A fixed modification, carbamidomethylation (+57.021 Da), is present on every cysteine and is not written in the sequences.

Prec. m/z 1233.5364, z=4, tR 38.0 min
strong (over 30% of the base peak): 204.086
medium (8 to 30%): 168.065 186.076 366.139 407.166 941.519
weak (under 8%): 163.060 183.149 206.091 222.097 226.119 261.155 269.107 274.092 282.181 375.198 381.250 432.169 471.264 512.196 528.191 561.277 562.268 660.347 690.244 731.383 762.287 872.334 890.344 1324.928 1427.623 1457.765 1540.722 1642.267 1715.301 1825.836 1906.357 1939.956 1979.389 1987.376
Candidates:
  MHYDQSQPPYYN[Glycan:HexNAc6Hex3Fuc1]VTAMNVPIAVWNGGK (prob. 0.90)
Formula: C211H320N42O89S2 | Calculated monoisotopic mass: 4930.1247 Da | Mass error: -1.7 ppm | Share of listed intensity explained: 84% | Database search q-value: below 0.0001
Marked peaks: 261.155: y3 +GGK, 375.198: y4 +N, 561.277: y5 +W, 660.347: y6 +V, 731.383: y7 +A, 941.519: y9 +PI, 471.264: y9++, 1457.765: y14, 269.107: b2 +MH, 432.169: b3 +Y, 762.287: b6 +DQS, 890.344: b7 +Q, 872.334: b7-H2O, 168.065: HexNAc-2H2O oxonium, 186.076: HexNAc-H2O oxonium, 204.086: HexNAc oxonium, 366.139: HexHexNAc oxonium, 512.196: HexHexNAcFuc oxonium, 528.191: Hex2HexNAc oxonium, 1324.928: Y5+++, 1540.722: Y0++, 1642.267: Y1++, 1715.301: Y1+Fuc++, 226.119: internal-QP, 282.181: internal-PIA, 381.250: internal-VPIA

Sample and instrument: Protein digestion was performed with trypsin. Note that fragmentation was by HCD.